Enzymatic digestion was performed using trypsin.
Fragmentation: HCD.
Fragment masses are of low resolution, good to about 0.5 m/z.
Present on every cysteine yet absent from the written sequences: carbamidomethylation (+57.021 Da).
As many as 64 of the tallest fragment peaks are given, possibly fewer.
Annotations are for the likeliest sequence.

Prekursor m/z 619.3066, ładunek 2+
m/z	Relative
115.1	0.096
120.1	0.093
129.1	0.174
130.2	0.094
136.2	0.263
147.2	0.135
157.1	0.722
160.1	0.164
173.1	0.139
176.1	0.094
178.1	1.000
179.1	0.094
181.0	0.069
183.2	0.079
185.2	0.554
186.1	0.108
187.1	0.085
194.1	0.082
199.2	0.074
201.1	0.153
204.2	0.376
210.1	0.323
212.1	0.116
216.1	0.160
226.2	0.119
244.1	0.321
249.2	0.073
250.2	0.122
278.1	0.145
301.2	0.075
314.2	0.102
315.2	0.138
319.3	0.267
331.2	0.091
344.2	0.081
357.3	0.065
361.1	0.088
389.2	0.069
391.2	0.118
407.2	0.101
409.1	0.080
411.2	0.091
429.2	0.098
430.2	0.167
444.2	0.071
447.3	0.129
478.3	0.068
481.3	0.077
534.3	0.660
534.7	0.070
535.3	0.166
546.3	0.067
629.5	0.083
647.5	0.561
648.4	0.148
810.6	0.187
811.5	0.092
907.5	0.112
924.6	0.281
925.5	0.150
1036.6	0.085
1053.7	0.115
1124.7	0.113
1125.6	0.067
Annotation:
- 147.2: y1
- 204.2: y2
- 319.3: y3
- 447.3: y4
- 534.3: y5
- 647.5: y6
- 810.6: y7
- 924.6: y8
- 1053.7: y9
- 1124.7: y10
- 185.2: b2
- 314.2: b3
- 129.1: y1-18
- 301.2: y3-18
- 429.2: y4-18
- 430.2: y4-17
- 907.5: y8-17
- 411.2: b4-17
- 157.1: a2
- 136.2: immonium Y
- 648.4: y6 13C
- 811.5: y7 13C
- 925.5: y8 13C
- 1125.6: y10 13C
Possible sequences:
* LAENYLSQDGK, 0.99
Modified residues: none; Molecular formula: C53H84N14O20; Precursor error: +0.0 ppm; Explained intensity: 51%; Bonds covered: 10 of 10; Observed mass: 1236.599 Da